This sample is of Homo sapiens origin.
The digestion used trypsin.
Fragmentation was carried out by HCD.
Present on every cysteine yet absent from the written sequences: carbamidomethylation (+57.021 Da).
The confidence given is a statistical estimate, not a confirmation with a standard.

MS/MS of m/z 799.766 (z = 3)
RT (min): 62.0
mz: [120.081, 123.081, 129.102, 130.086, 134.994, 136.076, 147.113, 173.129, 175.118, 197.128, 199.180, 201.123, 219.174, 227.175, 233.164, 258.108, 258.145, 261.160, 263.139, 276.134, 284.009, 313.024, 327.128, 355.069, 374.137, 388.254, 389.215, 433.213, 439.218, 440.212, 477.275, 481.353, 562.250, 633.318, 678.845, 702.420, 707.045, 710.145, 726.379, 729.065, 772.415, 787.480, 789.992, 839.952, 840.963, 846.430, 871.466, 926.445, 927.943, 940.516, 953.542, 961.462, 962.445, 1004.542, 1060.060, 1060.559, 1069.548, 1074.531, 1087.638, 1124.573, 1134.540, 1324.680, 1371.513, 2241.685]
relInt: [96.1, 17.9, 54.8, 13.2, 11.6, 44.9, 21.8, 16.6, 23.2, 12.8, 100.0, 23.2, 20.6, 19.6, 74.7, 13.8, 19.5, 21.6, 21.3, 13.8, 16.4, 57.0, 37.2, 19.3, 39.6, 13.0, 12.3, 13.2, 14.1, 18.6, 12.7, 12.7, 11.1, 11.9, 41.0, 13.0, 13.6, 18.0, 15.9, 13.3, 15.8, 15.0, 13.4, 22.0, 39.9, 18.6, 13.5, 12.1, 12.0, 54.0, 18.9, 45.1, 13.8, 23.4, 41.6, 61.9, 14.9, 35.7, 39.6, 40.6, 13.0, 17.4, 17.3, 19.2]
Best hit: IFQESIGLAIHLLDGGNTEIQK isolated at M+1
Estimated confidence: good
Molecular formula: C107H174N28O34; Monoisotopic mass: 2395.2747 Da; Explained intensity: 40%; Cleavages seen: 10 of 21; From protein: Inositol 1,4,5-trisphosphate-gated calcium channel ITPR3 (ITPR3, Q14573); Location: 1749-1770; Organism: Homo sapiens; Measured neutral mass: 2396.276 Da (M+1 peak); Order taken from the database: I1-F2, E4-I6, G7-I10, H11-L12, G15-T18, I20-Q21
Peak labels:
  120.081 F immonium
  129.102 y1-H2O
  130.086 y1-NH3
  147.113 y1
  233.164 a2
  258.145 y2-NH3
  261.160 b2
  388.254 y3
  389.215 b3
  839.952 y16++
  846.430 y8
  871.466 b8-NH3
  940.516 b18++
  961.462 y9
  1004.542 y19++
  1060.060 y20-NH3++
  1060.559 y20-NH3++ M+1
  1074.531 y10
  1324.680 y12